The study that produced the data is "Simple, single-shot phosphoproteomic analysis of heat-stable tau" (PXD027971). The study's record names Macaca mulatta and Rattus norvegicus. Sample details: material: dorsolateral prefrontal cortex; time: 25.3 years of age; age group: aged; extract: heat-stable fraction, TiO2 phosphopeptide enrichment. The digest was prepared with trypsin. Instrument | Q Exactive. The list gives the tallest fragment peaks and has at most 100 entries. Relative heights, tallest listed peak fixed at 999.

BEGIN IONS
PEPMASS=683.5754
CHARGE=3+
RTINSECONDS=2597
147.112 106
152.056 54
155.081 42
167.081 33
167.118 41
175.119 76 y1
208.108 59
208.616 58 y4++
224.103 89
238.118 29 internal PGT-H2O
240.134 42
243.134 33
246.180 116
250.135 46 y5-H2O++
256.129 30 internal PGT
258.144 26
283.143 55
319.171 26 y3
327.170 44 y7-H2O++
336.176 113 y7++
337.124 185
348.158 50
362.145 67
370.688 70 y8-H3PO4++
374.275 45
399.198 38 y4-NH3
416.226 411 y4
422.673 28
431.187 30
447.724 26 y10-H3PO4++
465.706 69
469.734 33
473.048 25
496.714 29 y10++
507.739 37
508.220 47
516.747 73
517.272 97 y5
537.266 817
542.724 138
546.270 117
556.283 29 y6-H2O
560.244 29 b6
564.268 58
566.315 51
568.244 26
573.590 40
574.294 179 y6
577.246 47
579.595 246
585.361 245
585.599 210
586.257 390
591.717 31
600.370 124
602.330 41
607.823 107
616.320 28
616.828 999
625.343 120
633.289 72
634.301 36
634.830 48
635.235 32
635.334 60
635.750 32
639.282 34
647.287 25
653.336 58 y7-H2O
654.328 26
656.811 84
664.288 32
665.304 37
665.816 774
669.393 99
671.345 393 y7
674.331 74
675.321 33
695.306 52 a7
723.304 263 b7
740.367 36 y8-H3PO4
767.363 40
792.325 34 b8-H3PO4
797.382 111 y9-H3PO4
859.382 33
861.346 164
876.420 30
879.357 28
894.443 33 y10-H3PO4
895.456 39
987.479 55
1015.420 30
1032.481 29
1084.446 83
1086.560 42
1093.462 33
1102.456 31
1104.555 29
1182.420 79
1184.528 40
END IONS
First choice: SGDRSGYS[+79.9663]S[+79.9663]PGS[+79.9663]PGTPGSR [near certain, 98%]
Modified residues: phosphorylation on S8, phosphorylation on S9 and phosphorylation on S12
Molecular formula: C72H116N25O39P3
Precursor error: -1.5 ppm
Cleavages seen: 9 of 18
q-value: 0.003
Protein match: Microtubule-associated protein tau (MAPT, P57786)
Location: 209-227
Observed mass: 2047.704 Da